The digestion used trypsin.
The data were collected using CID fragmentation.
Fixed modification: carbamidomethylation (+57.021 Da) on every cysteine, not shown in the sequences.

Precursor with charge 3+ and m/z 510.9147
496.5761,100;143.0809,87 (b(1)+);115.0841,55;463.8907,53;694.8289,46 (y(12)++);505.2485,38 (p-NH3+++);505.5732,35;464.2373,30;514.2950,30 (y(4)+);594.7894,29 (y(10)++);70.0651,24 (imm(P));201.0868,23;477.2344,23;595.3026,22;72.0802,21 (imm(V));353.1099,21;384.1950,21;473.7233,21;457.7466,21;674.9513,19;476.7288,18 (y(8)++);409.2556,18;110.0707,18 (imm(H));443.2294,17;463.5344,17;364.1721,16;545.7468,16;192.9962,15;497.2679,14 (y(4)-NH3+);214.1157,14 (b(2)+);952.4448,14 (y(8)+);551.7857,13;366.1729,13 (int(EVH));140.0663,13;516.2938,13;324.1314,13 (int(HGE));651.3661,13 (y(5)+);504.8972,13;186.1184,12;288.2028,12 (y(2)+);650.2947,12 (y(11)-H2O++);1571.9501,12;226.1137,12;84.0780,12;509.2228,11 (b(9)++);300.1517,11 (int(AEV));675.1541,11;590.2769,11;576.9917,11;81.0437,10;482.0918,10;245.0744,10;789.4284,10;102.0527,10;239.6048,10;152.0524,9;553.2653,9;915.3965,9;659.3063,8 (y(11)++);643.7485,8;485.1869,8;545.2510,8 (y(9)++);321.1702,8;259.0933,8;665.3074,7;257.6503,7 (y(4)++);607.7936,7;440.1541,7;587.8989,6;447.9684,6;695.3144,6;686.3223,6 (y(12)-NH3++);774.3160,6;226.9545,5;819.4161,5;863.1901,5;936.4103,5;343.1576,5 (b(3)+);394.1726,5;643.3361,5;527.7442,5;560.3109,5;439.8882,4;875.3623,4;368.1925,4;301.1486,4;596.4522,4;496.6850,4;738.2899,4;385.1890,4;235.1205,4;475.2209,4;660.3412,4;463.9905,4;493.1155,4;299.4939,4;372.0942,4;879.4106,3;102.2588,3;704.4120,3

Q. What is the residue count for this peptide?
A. Its length is 13 residues.

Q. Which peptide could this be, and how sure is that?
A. [+43.0058]-VAEVHGEDHPELR [85%]; other [15%]

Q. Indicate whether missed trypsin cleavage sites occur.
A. Missed sites: 0.

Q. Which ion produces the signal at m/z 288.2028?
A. At m/z 288.2028 the ion is y(2)+, which denotes the last 2 residues (LR), charge 1+.

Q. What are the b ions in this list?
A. b1, b2, b3 and b9.

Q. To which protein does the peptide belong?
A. Hemerythrin HHE cation binding region (HFX_5144, I3R9R8), residues 109 to 121; number of other genes with the same peptide: 3.